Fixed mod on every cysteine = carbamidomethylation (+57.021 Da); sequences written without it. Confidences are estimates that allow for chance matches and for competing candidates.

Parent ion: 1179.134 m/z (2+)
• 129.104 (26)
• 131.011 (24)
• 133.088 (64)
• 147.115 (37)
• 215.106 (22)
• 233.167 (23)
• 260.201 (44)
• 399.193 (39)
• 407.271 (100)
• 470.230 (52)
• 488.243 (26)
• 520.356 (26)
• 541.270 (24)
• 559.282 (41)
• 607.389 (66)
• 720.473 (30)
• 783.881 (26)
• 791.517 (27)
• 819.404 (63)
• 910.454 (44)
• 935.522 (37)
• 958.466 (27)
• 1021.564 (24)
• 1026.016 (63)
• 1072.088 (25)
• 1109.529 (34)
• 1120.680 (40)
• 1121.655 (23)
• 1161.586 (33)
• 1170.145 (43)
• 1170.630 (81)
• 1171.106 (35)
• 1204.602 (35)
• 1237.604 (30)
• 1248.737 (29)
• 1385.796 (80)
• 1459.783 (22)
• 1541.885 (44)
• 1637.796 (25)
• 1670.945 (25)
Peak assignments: 147.115 is y1 | 260.201 is y2 | 407.271 is y3 | 520.356 is y4 | 607.389 is y5 | 720.473 is y6 | 791.517 is y7 | 1120.680 is y10 | 1248.737 is y11 | 1385.796 is y12 | 1541.885 is y14 | 1670.945 is y15 | 935.522 is y17^2 | 1021.564 is y19^2 | 1072.088 is y20^2 | 215.106 is b2 | 488.243 is b5 | 559.282 is b6 | 1109.529 is b11 | 1237.604 is b12 | 783.881 is b15^2 | 1637.796 is b16 | 819.404 is b16^2 | 129.104 is y1-H2O | 399.193 is b4-H2O | 470.230 is b5-H2O | 541.270 is b6-H2O | 910.454 is b18-H2O^2 | 1170.630 is prec-NH3^2
Proposed sequence: DVTTAAQEGVHQSELALSIFIK
Conf.: very strong, 99%
Other contenders: none
Monoisotopic mass: 2356.2274 Da
Intensity explained: 75%
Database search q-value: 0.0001
Protein's organism: Brochothrix thermosphacta
Measured neutral mass: 2356.253 Da
Order not shown by the fragments: D1-V2, T4-A5, G9-V10, S13-L15

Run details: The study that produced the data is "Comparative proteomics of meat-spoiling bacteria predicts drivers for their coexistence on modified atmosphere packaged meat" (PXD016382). Sample conditions: material: bacterial cells; medium: meat simulation medium; time: exponential growth phase. Peptides were produced with trypsin as the protease. Mass spectrometer Q Exactive HF-X, fragmentation HCD.